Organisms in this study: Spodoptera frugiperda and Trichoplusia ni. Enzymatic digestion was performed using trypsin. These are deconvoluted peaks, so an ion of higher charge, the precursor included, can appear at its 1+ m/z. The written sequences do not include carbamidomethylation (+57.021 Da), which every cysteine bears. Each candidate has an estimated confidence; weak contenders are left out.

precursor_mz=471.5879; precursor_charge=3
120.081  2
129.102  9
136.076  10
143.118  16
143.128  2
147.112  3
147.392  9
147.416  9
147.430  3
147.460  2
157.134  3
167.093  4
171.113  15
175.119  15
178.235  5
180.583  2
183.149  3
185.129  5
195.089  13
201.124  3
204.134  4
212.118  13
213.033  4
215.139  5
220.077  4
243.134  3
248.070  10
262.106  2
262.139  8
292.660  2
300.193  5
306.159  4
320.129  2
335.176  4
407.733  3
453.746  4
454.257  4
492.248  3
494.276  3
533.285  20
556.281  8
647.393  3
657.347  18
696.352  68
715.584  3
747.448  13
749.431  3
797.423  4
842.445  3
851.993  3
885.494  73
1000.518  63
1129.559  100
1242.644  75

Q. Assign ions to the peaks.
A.
* 175.119 = y1 +R
* 407.733 = y7^2
* 885.494 = y8 +A
* 1000.518 = y9 +N[+0.9840]
* 1129.559 = y10 +E
* 1242.644 = y11 +I
* 657.347 = y12^2 +A
* 171.113 = b2 +VA
* 797.423 = y7-17
* 492.248 = y9-17^2
* 556.281 = y10-18^2
* 143.118 = a2
* 157.134 = internal-AI-28
* 185.129 = internal-AI
* 215.139 = internal-IE-28
* 243.134 = internal-IE

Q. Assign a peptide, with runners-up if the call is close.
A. VAIEN[+0.9840]ATGVRPER
Conf.: near certain

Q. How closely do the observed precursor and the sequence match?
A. Theory gives m/z 471.5879; the error is then -0.1 ppm.

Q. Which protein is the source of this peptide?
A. Ubiquitin-like domain-containing CTD phosphatase 1 (LOC118270351, A0A2H1VVM5, Spodoptera frugiperda), residues 36 to 48 (shared; other genes: 1).

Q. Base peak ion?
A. m/z 1129.559 is y10: the last 10 residues (ENATGVRPER), charge 1+.